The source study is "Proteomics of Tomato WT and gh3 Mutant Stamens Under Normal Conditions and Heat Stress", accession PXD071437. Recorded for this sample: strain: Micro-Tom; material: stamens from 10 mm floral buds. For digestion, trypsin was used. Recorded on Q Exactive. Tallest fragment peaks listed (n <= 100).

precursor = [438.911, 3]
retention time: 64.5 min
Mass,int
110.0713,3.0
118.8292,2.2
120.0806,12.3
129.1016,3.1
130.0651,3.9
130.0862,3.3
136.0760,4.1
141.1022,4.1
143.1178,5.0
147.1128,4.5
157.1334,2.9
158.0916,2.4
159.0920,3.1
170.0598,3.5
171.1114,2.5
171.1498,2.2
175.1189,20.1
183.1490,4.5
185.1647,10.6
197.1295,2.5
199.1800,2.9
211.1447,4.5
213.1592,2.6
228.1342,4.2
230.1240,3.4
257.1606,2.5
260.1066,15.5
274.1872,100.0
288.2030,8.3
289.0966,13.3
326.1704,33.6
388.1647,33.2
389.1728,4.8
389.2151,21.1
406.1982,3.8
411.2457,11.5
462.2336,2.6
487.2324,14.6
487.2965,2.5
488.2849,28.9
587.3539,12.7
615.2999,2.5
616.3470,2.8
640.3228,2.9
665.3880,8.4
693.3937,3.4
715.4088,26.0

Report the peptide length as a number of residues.
Residues: 12.

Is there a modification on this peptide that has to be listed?
Yes. On the peptide: carbamidomethylation on C2.

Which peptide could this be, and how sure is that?
* VC[Carbamidomethyl]QVIGAVVDVR (near certain)

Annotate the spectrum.
143.1178 = internal IG-CO; 158.0916 = y1-NH3; 171.1114 = internal IG; 175.1189 = y1; 185.1647 = internal VI-CO; 213.1592 = internal VI; 228.1342 = internal QV; 257.1606 = y2-NH3; 260.1066 = b2; 274.1872 = y2; 289.0966 = internal C[Carbamidomethyl]Q; 388.1647 = b3; 389.2151 = y3; 487.2324 = b4; 488.2849 = y4; 587.3539 = y5; 715.4088 = y7

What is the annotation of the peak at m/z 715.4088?
Assignment for m/z 715.4088: y7, i.e. the last 7 residues (GAVVDVR), charge 1+.